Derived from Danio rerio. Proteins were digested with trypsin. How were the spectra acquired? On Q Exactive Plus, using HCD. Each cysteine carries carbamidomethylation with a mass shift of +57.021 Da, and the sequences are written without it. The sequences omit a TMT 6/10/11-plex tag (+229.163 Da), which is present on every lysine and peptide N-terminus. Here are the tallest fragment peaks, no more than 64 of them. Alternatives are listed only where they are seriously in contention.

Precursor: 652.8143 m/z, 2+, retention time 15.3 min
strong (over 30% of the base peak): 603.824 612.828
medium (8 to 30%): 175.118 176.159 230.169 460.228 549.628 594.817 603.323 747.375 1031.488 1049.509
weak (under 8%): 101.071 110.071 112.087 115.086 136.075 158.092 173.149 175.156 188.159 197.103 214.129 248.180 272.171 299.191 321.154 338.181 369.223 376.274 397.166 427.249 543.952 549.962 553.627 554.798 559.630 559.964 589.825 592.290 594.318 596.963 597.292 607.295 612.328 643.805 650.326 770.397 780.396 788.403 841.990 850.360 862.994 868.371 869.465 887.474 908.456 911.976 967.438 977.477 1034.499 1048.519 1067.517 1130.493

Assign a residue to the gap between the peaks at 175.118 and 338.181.
Between the peaks lies a gap of 163.063, matching tyrosine (Y), for which the residue mass is 163.063.

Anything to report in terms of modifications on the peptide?
Yes. On the peptide: phosphorylation on S1.

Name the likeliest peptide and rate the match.
S[Phospho]QQSQVYR
Assignment confidence: confident

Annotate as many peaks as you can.
- imm(Q), 101.071
- imm(R-NH3), 112.087
- imm(Y), 136.075
- y1-NH3+, 158.092
- y1+, 175.118
- whole tag, 230.169
- y2-NH3+, 321.154
- y2+, 338.181
- b1+, 397.166
- b2-H3PO4+, 427.249
- parent-H3PO4++, 603.824
- parent-H2O++, 643.805
- b5-H3PO4+, 770.397
- y6+, 780.396
- b5-H2O+, 850.360
- b5+, 868.371
- b6-H3PO4+, 869.465
- y7+, 908.456
- b6+, 967.438
- b7+, 1130.493

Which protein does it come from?
Protein transport protein sec16 (sec16a, A0A8M3B225), residues 1167 to 1174.

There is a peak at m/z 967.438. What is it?
Identity of m/z 967.438: b6+ - the first 6 residues (SQQSQV), charge 1+.

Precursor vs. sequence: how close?
The theoretical m/z is 652.8135, which gives an error of +1.2 ppm.

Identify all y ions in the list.
y1, y2, y6 and y7.